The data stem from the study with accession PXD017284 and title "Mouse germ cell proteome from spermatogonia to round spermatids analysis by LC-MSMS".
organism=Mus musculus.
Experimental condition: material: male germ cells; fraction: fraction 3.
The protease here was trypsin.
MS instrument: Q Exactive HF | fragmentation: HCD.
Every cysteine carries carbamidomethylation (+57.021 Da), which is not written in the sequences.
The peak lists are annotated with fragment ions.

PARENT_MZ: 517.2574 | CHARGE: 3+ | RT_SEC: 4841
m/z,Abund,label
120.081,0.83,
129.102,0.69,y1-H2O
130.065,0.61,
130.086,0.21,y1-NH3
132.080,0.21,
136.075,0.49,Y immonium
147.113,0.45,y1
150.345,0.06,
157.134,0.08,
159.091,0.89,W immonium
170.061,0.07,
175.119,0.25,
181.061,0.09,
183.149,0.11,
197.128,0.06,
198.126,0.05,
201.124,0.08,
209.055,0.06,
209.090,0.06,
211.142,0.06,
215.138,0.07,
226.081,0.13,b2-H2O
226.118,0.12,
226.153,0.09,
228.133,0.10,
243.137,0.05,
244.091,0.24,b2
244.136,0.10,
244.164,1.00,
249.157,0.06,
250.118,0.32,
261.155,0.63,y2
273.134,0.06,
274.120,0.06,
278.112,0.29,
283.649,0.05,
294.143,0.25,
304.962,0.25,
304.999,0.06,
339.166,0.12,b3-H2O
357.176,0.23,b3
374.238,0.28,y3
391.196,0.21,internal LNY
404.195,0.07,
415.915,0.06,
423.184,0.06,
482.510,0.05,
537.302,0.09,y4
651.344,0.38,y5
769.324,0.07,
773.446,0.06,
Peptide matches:
  ENLENWLNYLNK, probability 99%
PTMs: none | Calculated mass: 1548.7573 Da | Matched intensity: 46% | Backbone bonds with an ion: 7 of 11 | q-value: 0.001 | Source protein: Guanine nucleotide-binding protein-like 3 (Gnl3, Q8CI11) | Taxon: Mus musculus